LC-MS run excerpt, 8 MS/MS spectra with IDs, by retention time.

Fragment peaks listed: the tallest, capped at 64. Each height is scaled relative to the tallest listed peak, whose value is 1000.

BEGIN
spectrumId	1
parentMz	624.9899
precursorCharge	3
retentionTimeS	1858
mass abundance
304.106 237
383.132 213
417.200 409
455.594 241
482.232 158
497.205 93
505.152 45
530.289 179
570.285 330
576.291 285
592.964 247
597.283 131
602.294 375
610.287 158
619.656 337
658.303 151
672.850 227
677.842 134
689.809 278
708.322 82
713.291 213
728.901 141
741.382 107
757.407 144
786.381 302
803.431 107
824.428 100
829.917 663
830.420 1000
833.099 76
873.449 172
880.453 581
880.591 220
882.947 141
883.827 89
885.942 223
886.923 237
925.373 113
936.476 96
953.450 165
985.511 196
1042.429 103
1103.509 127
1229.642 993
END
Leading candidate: LTSDLNLDKNQQEQVK (confidence 90%)
Peak assignments:
y(14)++ 13C 830.42
y(10) 1229.64
y(14)++ 829.92
y(15)++ 880.45
b(4) 417.20
b(5) 530.29
y(7) 873.45
b(7) 757.41
y(12)++ 728.90
y(6)-H2O 741.38

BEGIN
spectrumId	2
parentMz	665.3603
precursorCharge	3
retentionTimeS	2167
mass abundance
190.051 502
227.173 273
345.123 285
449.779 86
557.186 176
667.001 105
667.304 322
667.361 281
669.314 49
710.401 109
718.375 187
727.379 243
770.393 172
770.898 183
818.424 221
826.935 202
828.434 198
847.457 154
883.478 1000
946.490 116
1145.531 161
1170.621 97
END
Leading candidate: VEILSPANHSVEVNTEKK (confidence 90%)
Peak assignments:
y(16)++ 883.48
y(15)-NH3++ 818.42
y(15)++ 826.94
y(14)++ 13C 770.90
y(14)++ 770.39
y(7) 847.46
b(7) 710.40
y(10) 1170.62

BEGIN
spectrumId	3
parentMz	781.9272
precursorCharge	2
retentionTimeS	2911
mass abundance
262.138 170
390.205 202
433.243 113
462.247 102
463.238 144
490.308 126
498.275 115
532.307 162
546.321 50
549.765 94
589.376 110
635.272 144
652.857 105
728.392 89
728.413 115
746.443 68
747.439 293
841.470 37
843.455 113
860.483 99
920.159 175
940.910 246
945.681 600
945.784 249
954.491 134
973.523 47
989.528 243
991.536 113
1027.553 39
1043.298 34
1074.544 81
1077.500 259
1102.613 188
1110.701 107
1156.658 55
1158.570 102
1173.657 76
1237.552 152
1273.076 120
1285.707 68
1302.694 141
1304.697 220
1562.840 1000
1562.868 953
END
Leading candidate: FIEAIENGTVKVDK (confidence 99%)
Peak assignments:
precursor 1562.84
y(9) 989.53
b(3) 390.21
y(10) 1102.61
y(2) 262.14
y(12) 1302.69
y(8)-NH3 843.46
y(8) 860.48
b(10) 1074.54
y(11) 1173.66
y(7) 746.44

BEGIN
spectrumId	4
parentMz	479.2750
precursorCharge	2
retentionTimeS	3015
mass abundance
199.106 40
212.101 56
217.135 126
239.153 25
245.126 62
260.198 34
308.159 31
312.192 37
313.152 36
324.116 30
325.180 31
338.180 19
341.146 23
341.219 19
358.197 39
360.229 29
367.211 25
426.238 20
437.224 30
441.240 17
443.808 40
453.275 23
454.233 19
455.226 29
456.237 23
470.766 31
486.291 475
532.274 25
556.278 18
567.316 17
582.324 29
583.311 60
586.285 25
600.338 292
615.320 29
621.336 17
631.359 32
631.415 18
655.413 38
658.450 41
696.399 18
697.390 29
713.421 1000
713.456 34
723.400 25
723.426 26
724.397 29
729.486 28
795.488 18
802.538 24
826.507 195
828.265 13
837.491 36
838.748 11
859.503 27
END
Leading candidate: MILNPEIK (confidence 99%)
Peak assignments:
y(6) 713.42
y(4) 486.29
y(5) 600.34
y(7) 826.51
a(2) 217.14
y(5)-NH3 583.31
y(2) 260.20
precursor-NH3++ 470.77
y(5)-H2O 582.32
int. NPE 341.15
int. ILN 341.22
int. LNPE 454.23
y(6)-NH3 696.40

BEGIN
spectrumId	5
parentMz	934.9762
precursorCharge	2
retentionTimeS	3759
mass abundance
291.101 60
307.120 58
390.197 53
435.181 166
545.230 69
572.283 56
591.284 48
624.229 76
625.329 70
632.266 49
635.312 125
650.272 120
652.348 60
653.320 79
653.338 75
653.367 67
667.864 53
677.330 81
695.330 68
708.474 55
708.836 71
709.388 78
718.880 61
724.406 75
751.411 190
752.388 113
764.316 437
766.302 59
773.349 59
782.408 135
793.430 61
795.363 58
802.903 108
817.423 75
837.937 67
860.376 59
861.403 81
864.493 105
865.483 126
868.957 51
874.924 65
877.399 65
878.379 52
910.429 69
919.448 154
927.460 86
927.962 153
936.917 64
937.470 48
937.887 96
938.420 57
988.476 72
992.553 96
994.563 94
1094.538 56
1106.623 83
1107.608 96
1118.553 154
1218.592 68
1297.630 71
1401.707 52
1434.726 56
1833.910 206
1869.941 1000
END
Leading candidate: SNHVTIVLGAINNTQSNS (confidence 90%)
Peak assignments:
y(7) 764.32
b(7) 751.41
y(4) 435.18
y(11) 1118.55
b(6)-NH3 635.31
y(6) 650.27
b(8) 864.49
b(10) 992.55
y(8) 877.40
b(6) 652.35
y(8)-NH3 860.38
y(3) 307.12
y(6)-H2O 632.27

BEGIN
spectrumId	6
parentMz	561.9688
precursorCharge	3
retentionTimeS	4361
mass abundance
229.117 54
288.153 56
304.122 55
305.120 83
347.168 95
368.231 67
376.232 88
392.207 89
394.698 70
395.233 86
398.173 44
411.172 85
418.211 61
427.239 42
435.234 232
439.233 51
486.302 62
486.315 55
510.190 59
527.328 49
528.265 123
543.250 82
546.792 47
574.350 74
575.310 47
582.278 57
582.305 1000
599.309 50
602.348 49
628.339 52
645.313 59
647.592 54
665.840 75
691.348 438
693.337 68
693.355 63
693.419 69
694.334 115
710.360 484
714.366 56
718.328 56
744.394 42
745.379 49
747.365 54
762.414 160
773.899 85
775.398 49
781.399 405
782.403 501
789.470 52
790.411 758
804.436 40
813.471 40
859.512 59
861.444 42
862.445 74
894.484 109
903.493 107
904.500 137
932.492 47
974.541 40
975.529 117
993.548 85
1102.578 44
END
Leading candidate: DGNKLYVIAQFYPR (confidence 90%)
Peak assignments:
y(4) 582.31
b(7) 790.41
y(5) 710.36
b(6) 691.35
y(6) 781.40
y(3) 435.23
a(7) 762.41
y(7) 894.48
b(8) 903.49
y(5)-NH3++ 347.17
y(8) 993.55
y(5)-NH3 693.34
y(3)-NH3 418.21
y(7)-NH3++ 439.23
b(4)-NH3 398.17
b(10) 1102.58
b(9) 974.54

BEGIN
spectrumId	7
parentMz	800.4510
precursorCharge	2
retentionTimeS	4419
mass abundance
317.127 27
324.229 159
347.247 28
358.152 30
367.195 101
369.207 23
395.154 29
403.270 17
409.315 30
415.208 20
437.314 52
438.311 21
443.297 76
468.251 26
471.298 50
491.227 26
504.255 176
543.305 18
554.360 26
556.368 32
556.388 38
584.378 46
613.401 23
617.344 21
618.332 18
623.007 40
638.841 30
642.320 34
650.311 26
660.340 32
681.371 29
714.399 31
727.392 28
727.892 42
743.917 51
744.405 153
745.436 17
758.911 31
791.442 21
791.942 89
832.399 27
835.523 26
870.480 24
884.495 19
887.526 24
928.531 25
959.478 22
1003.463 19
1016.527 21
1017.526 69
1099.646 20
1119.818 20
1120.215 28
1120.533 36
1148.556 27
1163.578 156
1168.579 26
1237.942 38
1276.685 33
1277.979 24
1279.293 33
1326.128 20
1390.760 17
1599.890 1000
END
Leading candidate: IPLLFGQDVIHGYK (confidence 99%)
Peak assignments:
precursor 1599.89
y(4) 504.26
b(3) 324.23
y(10) 1163.58
y(3) 367.20
precursor-NH3++ 791.94
b(4) 437.31
y(13)++ 743.92
int. PLLF 471.30
b(5) 584.38
b(13)++ 13C 727.89
a(5) 556.39
y(11) 1276.69
int. HGY 358.15
y(11)++ 638.84
b(13)++ 727.39
y(8) 959.48
precursor-H2O++ 791.44
y(9) 1016.53
y(5) 617.34
b(8) 884.50

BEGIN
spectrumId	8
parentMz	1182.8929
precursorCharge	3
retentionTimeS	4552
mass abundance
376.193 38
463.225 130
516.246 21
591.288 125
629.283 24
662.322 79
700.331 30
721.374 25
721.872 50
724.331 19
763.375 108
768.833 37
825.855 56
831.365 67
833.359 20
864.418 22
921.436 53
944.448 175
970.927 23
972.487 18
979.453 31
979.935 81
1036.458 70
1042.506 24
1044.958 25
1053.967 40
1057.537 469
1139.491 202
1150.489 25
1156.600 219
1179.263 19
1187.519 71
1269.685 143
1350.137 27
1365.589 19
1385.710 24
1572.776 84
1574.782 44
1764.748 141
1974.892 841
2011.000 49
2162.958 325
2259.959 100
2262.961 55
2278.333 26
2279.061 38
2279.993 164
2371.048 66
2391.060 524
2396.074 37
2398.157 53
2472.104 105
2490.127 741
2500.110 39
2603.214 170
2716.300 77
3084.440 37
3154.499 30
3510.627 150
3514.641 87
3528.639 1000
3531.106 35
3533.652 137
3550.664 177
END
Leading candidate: AIGQSNEMLIVIDGMPINNGNNTNDGTTAQSSGGR (confidence 99%)
Peak assignments:
y(20) 1974.89
y(25) 2490.13
y(24) 2391.06
b(10) 1057.54
y(22) 2162.96
b(11) 1156.60
y(23)++ 1139.49
b(9) 944.45
y(26) 2603.21
b(12) 1269.69
y(18) 1764.75
y(5) 463.23
y(6) 591.29
y(8) 763.38
y(25)-H2O 2472.10
y(23)-H2O 2259.96
b(15) 1572.78
y(7) 662.32
y(27) 2716.30
y(24)-NH3++ 1187.52
y(11) 1036.46
b(8) 831.37
y(17)++ 825.86
y(10) 921.44
b(19) 2011.00
b(22)-NH3 2279.06
y(4) 376.19
b(30) 3084.44
y(16)++ 768.83
b(7) 700.33
y(27)-NH3++ 1350.14
y(21)-NH3++ 1044.96
y(9) 864.42
y(14) 1365.59

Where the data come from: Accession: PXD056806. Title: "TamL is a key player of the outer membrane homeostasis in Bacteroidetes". In terms of species, the sample is from Flavobacterium johnsoniae. The sample: medium: CYE medium. Cleaved with trypsin. The spectra were recorded on timsTOF Pro.